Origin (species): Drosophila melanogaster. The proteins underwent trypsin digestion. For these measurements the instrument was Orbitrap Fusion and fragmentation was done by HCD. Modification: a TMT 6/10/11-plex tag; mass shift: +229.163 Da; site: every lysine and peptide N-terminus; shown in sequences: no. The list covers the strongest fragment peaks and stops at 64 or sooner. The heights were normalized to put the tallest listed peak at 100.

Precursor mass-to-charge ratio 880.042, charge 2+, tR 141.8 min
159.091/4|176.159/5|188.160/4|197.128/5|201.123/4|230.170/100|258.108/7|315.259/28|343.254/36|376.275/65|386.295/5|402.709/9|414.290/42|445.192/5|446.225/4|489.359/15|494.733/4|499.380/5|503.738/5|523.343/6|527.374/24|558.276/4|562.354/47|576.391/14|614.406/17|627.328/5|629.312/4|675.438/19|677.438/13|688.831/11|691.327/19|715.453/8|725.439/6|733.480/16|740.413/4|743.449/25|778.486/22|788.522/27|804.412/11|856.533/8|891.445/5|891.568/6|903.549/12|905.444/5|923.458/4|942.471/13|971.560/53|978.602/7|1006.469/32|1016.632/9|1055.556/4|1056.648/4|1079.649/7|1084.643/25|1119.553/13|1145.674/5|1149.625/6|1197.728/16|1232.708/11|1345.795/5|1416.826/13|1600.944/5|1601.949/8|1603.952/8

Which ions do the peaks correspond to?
[(376.275, "y1"), (562.354, "y2"), (675.438, "y3"), (788.522, "y4"), (903.549, "y5"), (1016.632, "y6"), (1145.674, "y7"), (1232.708, "y8"), (1345.795, "y9"), (1416.826, "y10"), (343.254, "b1"), (414.290, "b2"), (527.374, "b3"), (614.406, "b4"), (743.449, "b5"), (856.533, "b6"), (971.560, "b7"), (1084.643, "b8"), (1197.728, "b9"), (725.439, "b5-18"), (315.259, "a1"), (386.295, "a2"), (499.380, "a3"), (715.453, "a5"), (1056.648, "a8"), (201.123, "internal-LS"), (445.192, "internal-SEID"), (159.091, "immonium W"), (230.170, "whole tag")]

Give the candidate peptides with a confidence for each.
IALSEIDLLWK
Estimated confidence: confident, 99%
Lower-ranked matches: none found
Probable co-eluting peptide: M(+15.99)EGQLSDLQEALTSITTSLK, 3+, precursor 880.48. Ions: y2 489.359, y3 576.391, y4 677.438, b4 691.327, y5 778.486, b5 804.412, b6 891.445, y6 891.568, y7 978.602, b7 1006.469, y8 1079.649, b8 1119.553